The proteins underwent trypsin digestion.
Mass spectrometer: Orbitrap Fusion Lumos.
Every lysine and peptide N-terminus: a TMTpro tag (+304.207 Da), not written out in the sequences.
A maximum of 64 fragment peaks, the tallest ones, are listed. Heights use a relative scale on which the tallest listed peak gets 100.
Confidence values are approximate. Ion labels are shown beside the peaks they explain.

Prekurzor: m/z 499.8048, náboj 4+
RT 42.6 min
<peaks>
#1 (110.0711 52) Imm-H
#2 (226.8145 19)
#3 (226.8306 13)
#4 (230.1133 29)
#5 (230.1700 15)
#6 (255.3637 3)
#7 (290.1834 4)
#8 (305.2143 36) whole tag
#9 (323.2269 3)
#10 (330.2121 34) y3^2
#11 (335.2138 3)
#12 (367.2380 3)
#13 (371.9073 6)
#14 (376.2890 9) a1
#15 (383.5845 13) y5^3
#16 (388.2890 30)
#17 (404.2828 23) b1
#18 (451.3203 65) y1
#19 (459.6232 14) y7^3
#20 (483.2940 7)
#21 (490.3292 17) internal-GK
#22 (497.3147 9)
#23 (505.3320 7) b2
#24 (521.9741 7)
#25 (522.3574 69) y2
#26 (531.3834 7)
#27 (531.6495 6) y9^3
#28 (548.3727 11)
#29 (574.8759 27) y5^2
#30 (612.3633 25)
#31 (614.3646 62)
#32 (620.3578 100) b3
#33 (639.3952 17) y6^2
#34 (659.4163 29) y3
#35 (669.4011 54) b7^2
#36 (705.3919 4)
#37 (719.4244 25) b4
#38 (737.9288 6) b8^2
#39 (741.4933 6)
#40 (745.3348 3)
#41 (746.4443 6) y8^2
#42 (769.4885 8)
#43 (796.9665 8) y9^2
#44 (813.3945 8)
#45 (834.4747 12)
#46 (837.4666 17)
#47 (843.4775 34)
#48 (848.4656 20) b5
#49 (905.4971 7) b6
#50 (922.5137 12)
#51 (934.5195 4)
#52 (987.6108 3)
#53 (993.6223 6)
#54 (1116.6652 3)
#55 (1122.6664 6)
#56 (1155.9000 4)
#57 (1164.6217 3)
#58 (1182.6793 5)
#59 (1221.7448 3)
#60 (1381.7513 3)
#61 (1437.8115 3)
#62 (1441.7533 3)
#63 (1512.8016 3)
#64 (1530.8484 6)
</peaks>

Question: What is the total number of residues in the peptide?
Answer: Its length is 10 residues.

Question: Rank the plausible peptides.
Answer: VTDVEGKHAK
Reliability: 99%
Also possible: none close

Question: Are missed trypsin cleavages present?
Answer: 1, namely after K7.

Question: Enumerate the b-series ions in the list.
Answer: b1, b2, b3, b4, b5, b6, b7 and b8.

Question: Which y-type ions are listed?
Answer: y1, y2, y3, y5, y6, y7, y8 and y9.